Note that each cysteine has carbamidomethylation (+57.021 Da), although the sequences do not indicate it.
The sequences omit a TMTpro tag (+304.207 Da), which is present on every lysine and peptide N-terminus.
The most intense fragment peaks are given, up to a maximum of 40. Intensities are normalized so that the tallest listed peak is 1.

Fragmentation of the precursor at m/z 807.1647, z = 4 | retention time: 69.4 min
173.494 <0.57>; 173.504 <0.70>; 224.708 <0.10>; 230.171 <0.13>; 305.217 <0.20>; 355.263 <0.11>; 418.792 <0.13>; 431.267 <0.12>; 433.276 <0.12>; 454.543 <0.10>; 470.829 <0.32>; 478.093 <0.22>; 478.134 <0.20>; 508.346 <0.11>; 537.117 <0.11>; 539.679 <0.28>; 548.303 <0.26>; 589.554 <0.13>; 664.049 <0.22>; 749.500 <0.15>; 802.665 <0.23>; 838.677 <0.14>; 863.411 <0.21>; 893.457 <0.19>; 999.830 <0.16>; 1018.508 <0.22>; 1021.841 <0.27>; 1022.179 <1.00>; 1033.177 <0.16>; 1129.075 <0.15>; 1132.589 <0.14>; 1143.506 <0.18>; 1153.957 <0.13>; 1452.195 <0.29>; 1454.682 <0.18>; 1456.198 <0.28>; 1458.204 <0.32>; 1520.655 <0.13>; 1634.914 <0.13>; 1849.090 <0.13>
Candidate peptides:
1) QDAEDEEDEEDEKDKGK - 0.90
Modified residues: only the fixed ones | Chemical formula: C110[13C]28H221N25[15N]8O53 | Theoretical neutral mass: 3224.6315 Da | Precursor error: -0.5 ppm | Protein's organism: Mus musculus | Precursor neutral mass: 3224.630 Da | Stretches of unproven order: A3-D5, E6-D8, E9-D11, E12-D14, G16-K17
Peak labels:
508.346 y2
470.829 y3++
539.679 y6+++
664.049 y9+++
893.457 y15+++
433.276 b1
548.303 b2
863.411 b5
1143.506 b14++
802.665 prec-H2O++++
305.217 whole tag

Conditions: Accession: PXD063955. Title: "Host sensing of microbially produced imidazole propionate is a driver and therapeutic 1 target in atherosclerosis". The sample under study is from Mus musculus. The protease here was trypsin. Instrument used: Orbitrap Fusion. Fragmentation used: HCD.